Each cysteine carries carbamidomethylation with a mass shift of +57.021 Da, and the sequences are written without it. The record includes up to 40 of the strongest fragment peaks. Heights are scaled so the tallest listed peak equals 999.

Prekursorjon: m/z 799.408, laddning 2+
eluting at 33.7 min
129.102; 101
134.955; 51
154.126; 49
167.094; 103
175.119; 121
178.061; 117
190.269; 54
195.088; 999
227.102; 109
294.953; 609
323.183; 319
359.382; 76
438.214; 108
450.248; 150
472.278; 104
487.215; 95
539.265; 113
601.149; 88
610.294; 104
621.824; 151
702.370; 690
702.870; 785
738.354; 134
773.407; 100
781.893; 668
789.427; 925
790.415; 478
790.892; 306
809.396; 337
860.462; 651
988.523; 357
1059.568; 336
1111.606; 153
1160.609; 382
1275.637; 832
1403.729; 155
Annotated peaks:
195.088	b2
789.427	y6
1275.637	y11
702.870	y12^2 iso1
702.370	y12^2
860.462	y7
1160.609	y10
988.523	y8
809.396	b8
1059.568	y9
323.183	b3
790.892	p-NH3^2
1403.729	y12
450.248	y3
738.354	b7
175.119	y1
539.265	b5
227.102	int PE
438.214	b4
610.294	b6
167.094	a2
Assignment: GHKDTAQAPEIFQR, near certain, 99%
Elemental formula: C69H108N22O22
Theoretical neutral mass: 1596.8009 Da
Share of listed intensity explained: 73%
Cleavages seen: 9 of 13
Species: Homo sapiens

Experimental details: organism=Homo sapiens. The digestion used trypsin. Frag. method: HCD.